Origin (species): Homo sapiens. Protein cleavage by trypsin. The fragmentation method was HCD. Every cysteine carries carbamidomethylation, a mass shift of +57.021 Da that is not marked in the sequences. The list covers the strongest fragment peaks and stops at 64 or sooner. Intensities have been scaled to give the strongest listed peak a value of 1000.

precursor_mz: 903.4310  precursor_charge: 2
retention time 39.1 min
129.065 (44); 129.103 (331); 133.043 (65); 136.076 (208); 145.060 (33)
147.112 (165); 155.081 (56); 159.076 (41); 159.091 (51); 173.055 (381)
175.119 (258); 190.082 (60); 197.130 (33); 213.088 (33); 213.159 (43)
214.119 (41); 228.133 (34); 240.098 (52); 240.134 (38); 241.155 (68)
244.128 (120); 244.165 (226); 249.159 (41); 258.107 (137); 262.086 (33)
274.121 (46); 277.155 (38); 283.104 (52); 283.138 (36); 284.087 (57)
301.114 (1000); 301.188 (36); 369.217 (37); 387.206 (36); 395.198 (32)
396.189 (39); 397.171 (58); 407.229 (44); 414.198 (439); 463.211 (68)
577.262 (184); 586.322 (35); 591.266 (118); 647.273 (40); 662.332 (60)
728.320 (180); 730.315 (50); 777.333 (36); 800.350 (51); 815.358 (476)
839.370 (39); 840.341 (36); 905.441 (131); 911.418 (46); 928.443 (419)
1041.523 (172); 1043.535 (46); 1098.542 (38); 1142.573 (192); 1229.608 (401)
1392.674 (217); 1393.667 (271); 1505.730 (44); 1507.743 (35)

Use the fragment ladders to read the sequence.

Charge 2+ and m/z 903.4310 put the neutral mass of the precursor at 1804.847 Da.

y series read C-terminus first; origin at water plus a proton (19.018):
y1 175.119: +156.101 = R
y3 463.211: +288.092 = a gap (could be C(+57.02) + Q, in either order)
y4 591.266: +128.055 = Q
y5 728.320: +137.054 = H
y6 815.358: +87.038 = S
y7 928.443: +113.085 = L/I
y8 1041.523: +113.080 = L/I
y9 1142.573: +101.050 = T
y10 1229.608: +87.035 = S
y11 1392.674: +163.066 = Y
What remains between the final y ion and the whole peptide (MH+)? 413.18 = an unread stretch

b series from the N-terminal end, starting value H+ (1.007):
b(n) 173.055: +172.048 = a gap (could be D + G, in either order)
b(n) 301.114: +128.059 = Q
b(n) 414.198: +113.084 = L/I
b(n) 577.262: +163.064 = Y

Putting the steps together: [gap 172.048]QLYSTLLSHQ[gap 288.092]R. This is not a full sequence. L is written for L/I.

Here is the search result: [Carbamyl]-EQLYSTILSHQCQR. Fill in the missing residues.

172.048: [Carbamyl]-E, 172.048 by calculation
288.092: C[Carbamidomethyl]Q, 288.089 by calculation
Whole peptide: calculated 1804.853 Da, measured 1804.847.

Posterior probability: 99%
Peak assignments: 175.119 = y1, 463.211 = y3, 591.266 = y4, 728.320 = y5, 815.358 = y6, 928.443 = y7, 1041.523 = y8, 1142.573 = y9, 1229.608 = y10, 1392.674 = y11, 173.055 = b1, 301.114 = b2, 414.198 = b3, 577.262 = b4, 911.418 = y7-NH3, 283.104 = b2-H2O, 284.087 = b2-NH3, 396.189 = b3-H2O, 397.171 = b3-NH3, 647.273 = b5-NH3, 145.060 = a1, 249.159 = internal LY-CO, 277.155 = internal LY, 133.043 = immonium C(cam), 136.076 = immonium Y, 1393.667 = y11+i